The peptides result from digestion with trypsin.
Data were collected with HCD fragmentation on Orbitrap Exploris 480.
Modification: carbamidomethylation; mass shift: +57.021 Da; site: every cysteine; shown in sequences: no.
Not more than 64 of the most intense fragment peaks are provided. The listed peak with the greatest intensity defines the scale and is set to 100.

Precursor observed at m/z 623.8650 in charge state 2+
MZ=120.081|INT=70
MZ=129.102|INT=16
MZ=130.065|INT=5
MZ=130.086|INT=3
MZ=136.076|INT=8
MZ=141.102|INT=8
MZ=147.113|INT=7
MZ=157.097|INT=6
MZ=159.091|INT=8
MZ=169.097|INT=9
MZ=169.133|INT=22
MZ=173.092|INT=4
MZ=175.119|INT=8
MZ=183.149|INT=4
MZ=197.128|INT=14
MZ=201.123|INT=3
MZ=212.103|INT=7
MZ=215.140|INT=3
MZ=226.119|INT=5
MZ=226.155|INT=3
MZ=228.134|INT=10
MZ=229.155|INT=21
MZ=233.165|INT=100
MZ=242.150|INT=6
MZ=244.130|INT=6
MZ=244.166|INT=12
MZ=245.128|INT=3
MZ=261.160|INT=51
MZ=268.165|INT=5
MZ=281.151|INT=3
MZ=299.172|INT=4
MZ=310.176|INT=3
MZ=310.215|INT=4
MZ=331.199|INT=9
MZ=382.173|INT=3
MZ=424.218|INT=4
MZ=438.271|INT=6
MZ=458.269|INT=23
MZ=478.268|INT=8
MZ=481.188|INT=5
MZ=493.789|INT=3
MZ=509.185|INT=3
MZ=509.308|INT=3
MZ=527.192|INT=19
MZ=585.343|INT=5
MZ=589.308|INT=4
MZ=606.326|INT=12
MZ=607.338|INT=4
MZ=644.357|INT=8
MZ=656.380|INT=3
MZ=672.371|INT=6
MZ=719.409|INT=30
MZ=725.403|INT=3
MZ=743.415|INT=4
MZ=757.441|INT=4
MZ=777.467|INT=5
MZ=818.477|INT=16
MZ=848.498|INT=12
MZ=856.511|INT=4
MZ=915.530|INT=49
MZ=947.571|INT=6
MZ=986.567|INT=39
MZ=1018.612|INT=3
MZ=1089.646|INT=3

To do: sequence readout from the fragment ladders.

The neutral mass of the precursor (m/z 623.8650, 2+) is 1245.715 Da.

The y series is read from the C-terminus and starts from water plus a proton (19.018):
y1 147.113: +128.095 = K
y2 244.166: +97.053 = P
y3 331.199: +87.033 = S
y4 478.268: +147.069 = F
y5 606.326: +128.058 = Q
y6 719.409: +113.083 = L/I
y7 818.477: +99.068 = V
y8 915.530: +97.053 = P
y9 986.567: +71.037 = A
Final y -> MH+: 260.16 = a gap that could be F + L/I

These steps get as far as [260.16]APVLQFSPK, leaving the gaps open. L = Leu or Ile.

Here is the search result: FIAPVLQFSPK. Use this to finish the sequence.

Gap 260.16 -> FI (260.152)
Its calculated mass is 1245.712 Da, and the precursor gives 1245.715.

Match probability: 99%
Annotated peaks: 147.11 [y1], 244.17 [y2], 331.20 [y3], 478.27 [y4], 606.33 [y5], 719.41 [y6], 818.48 [y7], 915.53 [y8], 458.27 [y8 2+], 986.57 [y9], 493.79 [y9 2+], 261.16 [b2], 129.10 [y1-H2O], 130.09 [y1-NH3], 226.16 [y2-H2O], 233.17 [a2], 141.10 [int(AP-CO)], 169.10 [int(AP)], 169.13 [int(PV-CO)], 197.13 [int(PV)], 242.15 [int(LQ)], 268.17 [int(APV)], 310.22 [int(PVL)], 438.27 [int(PVLQ)], 585.34 [int(PVLQF)], 672.37 [int(PVLQFS)], 120.08 [F immonium]